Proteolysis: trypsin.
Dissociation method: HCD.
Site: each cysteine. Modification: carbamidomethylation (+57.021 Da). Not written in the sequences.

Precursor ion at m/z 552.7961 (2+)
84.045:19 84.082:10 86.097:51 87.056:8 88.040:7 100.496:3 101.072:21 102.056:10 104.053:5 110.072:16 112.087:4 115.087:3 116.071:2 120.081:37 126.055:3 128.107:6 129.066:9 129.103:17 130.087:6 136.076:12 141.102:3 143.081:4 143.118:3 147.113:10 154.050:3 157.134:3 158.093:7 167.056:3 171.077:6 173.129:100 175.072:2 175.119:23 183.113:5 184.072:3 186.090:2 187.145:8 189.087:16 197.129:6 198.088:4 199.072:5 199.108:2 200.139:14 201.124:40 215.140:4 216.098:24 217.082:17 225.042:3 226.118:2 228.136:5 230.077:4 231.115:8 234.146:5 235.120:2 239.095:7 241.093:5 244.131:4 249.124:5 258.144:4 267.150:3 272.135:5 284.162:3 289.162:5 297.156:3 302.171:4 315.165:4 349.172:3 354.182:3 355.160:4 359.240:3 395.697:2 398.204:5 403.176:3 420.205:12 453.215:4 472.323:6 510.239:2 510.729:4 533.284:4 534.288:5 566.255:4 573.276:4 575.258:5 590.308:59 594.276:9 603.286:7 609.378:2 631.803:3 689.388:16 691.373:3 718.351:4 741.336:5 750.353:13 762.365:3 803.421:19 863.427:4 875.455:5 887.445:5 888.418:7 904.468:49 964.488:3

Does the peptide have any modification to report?
Nope.

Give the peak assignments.
175.119 -> y_1+ | 289.162 -> y_2+ | 420.205 -> y_3+ | 533.284 -> y_4+ | 590.308 -> y_5+ | 803.421 -> y_7+ | 904.468 -> y_8+ | 201.124 -> b_2+ | 302.171 -> b_3+ | 158.093 -> y_1-NH3+ | 272.135 -> y_2-NH3+ | 403.176 -> y_3-NH3+ | 573.276 -> y_5-NH3+ | 887.445 -> y_8-NH3+ | 183.113 -> b_2-H2O+ | 284.162 -> b_3-H2O+ | 398.204 -> b_4-H2O+ | 173.129 -> a_2+ | 198.088 -> int(TN-H2O) | 216.098 -> int(TN) | 297.156 -> int(VTN-H2O) | 315.165 -> int(VTN) | 86.097 -> imm(L/I) | 87.056 -> imm(N) | 104.053 -> imm(M) | 112.087 -> imm(R-NH3)

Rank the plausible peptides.
- TVTNVGLMNR (very high, 99%)

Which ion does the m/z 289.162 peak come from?
m/z 289.162 represents y_2+, namely the last 2 residues (NR), charge 1+.

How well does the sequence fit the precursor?
The m/z should be 552.7951 in theory, so the error is +1.7 ppm.